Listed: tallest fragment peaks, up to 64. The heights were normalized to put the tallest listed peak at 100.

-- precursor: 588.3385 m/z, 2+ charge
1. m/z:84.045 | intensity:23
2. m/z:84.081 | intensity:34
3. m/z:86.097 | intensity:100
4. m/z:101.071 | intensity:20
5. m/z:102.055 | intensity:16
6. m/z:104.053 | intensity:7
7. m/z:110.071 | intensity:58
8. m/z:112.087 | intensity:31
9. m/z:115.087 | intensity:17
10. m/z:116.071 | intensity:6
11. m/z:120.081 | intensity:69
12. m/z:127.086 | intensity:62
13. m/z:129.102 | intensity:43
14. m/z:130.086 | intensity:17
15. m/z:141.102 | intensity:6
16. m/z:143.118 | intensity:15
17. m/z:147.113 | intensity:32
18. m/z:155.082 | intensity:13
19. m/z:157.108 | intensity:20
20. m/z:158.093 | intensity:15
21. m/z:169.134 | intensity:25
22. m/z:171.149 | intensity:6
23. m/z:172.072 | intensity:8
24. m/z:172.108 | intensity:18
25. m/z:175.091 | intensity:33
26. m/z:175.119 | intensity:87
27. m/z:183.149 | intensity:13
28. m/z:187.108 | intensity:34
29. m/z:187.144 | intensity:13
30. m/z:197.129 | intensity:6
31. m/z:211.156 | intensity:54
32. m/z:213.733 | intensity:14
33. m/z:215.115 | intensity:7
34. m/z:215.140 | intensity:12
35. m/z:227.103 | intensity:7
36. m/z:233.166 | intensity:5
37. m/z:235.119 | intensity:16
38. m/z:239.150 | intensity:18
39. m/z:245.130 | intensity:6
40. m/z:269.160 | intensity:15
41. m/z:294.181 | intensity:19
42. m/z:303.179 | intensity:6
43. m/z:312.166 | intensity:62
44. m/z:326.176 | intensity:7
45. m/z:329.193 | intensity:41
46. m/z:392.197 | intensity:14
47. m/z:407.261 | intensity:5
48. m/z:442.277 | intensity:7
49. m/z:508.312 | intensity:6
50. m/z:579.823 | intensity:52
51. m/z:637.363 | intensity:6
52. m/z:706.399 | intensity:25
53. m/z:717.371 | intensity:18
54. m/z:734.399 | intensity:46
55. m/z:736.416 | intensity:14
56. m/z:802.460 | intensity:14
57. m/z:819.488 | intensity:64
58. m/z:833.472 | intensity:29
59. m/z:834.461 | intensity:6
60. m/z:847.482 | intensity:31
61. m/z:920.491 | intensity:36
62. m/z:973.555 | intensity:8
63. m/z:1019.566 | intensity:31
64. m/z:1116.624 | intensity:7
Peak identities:
* 175.119 = y1
* 329.193 = y3
* 442.277 = y4
* 736.416 = y6
* 833.472 = y7
* 920.491 = y8
* 1019.566 = y9
* 734.399 = b6
* 847.482 = b7
* 157.108 = y1-H2O
* 158.093 = y1-NH3
* 215.115 = y2-NH3
* 312.166 = y3-NH3
* 239.150 = b2-NH3
* 717.371 = b6-NH3
* 706.399 = a6
* 819.488 = a7
* 579.823 = prec-NH3++
* 127.086 = int. PG-CO
* 155.082 = int. PG
* 187.108 = int. VS
* 245.130 = int. PF
* 392.197 = int. PFF
* 86.097 = immonium L/I
* 112.087 = immonium R-NH3
* 120.081 = immonium F
Putative peptide: RVSPFFIPGR
Chance of being right: 0.99
Modifications: none
Error: +1.1 ppm
Explained intensity: 60%
Observed mass: 1174.662 Da
Residues the ladder does not order: P8-G9

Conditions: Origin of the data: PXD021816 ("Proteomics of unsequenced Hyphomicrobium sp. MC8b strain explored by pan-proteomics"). Sample origin: Hyphomicrobium sp. MC8b. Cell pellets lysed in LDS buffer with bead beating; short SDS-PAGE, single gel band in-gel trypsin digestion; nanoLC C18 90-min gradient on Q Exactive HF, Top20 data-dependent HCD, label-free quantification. Sample details: strain: MC8b; material: cells; medium: mineral minimal medium; time: exponential phase; genome: PRJEB40967. Peptides were produced with trypsin as the protease. Acquisition was done on Q Exactive HF.